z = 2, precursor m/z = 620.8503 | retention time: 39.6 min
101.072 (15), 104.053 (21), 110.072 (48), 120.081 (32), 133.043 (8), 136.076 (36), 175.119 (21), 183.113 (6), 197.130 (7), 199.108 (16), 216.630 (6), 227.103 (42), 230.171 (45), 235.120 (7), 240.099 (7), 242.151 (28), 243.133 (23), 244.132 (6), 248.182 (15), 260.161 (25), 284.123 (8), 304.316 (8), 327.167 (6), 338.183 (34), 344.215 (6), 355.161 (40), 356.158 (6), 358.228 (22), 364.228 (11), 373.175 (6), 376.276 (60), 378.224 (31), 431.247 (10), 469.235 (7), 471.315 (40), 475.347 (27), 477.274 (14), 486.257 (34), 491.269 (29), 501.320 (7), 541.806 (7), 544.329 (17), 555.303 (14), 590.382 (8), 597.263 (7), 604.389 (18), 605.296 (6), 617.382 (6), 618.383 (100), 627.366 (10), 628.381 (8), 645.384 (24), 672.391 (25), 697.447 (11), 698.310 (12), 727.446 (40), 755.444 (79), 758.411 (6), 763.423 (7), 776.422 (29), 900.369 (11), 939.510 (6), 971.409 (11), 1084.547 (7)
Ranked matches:
1. [+229.1629]-QLFHPEQL, confident
Modified residues: a TMT 6/10/11-plex tag on the N-terminus
Chemical formula: C55[13C]4H90N13[15N]O15
Calculated mass: 1239.6815 Da
Bond coverage: 6 of 7
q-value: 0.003
Order taken from the database: P5-E6
Assigned peaks:
- 260.161: y2
- 486.257: y4
- 358.228: b1
- 471.315: b2
- 618.383: b3
- 755.444: b4
- 378.224: b4²⁺
- 491.269: b6²⁺
- 555.303: b7²⁺
- 242.151: y2-H2O
- 243.133: y2-NH3
- 469.235: y4-NH3
- 590.382: a3
- 727.446: a4
- 355.161: internal PEQ
- 101.072: imm(Q)
- 110.072: imm(H)
- 120.081: imm(F)
- 230.171: whole tag

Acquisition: Sample organism: Rattus norvegicus. Experimental condition: material: adenohypophysis; multiplexed conditions: negative control and GnRH (gonadorelin) treated. Digestion of the proteins employed trypsin. Note that the data were acquired on Q Exactive HF with HCD fragmentation.